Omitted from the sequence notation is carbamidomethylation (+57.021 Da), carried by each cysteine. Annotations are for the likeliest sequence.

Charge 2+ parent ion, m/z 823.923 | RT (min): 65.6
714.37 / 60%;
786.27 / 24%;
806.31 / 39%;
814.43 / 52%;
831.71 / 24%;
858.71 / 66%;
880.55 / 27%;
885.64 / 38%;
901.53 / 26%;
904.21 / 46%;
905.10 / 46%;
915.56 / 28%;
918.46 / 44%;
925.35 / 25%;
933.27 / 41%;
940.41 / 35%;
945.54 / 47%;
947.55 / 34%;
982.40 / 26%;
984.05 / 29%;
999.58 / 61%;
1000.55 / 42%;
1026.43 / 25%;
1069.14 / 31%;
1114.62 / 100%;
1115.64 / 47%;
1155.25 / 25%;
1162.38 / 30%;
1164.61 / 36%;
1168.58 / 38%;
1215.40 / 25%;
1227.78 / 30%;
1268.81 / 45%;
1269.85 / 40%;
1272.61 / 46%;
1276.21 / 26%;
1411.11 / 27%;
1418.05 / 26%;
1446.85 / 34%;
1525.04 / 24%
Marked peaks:
- 714.37: y6
- 999.58: y8
- 1114.62: y9
- 1227.78: y10
- 933.27: b9
- 982.40: y8-NH3
- 915.56: b9-H2O
- 1000.55: y8 isotope
- 1115.64: y9 isotope
Suggested sequence: TSGSSLDWVYDLGIK[Label:13C(6)], leaning
Precursor neutral mass: 1645.831 Da

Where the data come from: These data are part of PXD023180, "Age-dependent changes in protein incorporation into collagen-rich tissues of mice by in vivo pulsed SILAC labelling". The sample is from Mus musculus. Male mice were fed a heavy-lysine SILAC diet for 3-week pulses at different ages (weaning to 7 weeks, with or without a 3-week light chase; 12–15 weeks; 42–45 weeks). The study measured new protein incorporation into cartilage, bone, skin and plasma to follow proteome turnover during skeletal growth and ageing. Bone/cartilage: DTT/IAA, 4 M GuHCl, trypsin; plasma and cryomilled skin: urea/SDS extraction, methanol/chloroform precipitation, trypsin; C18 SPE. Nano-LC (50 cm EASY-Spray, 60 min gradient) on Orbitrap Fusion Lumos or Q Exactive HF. Conditions of this sample: treatment: pulsed SILAC heavy lysine diet. Peptides were generated by digestion with trypsin. Fragmentation mode: CID. Fragments were measured at unit resolution, so match them within 0.5 m/z.